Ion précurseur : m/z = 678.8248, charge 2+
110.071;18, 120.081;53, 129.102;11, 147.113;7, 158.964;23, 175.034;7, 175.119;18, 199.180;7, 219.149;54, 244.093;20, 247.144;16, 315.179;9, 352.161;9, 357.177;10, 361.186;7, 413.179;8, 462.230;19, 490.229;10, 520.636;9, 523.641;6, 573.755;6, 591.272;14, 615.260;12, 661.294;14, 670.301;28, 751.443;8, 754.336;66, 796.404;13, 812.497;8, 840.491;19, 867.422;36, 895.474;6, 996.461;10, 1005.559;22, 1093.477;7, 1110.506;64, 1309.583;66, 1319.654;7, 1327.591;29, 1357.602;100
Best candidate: FVNEIYESAER, probability 99%
Molecular formula: C60H89N15O21; Share of listed intensity explained: 47%; Cleavages seen: 7 of 10; Species: Candidatus Nitrosocaldus
Interpreted peaks:
Imm-F	120.081
y1	175.119
a2	219.149
internal NE	244.093
b2	247.144
internal NEI	357.177
b3	361.186
y4	462.230
b4	490.229
y5	591.272
y6	754.336
y7	867.422
y8	996.461
y9-NH3	1093.477
y9	1110.506

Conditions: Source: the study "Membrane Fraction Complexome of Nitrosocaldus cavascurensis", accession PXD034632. The sample was prepared from Candidatus Nitrosocaldus cavascurensis. The study investigates the subunit composition of the archaeal ammonia monooxygenase (AMO) complex using blue-native PAGE complexome profiling of membrane protein complexes. This dataset covers the thermophilic ammonia-oxidizing archaeon Nitrosocaldus cavascurensis, grown as a bioreactor batch culture; selected gel bands from one membrane preparation were analysed by mass spectrometry. Conditions of this sample: material: cell membrane fraction; medium: freshwater medium with 1 mM ammonium chloride and 1 mM pyruvate; setting: bioreactor batch culture at 68 °C, pH 7.0; extract: n-dodecyl-beta-D-maltoside solubilized membrane proteins, blue-native PAGE gel bands. The protease here was trypsin. Instrument = Q Exactive HF. Multiply charged fragments may be listed at their singly charged m/z, since the data were charge-deconvoluted.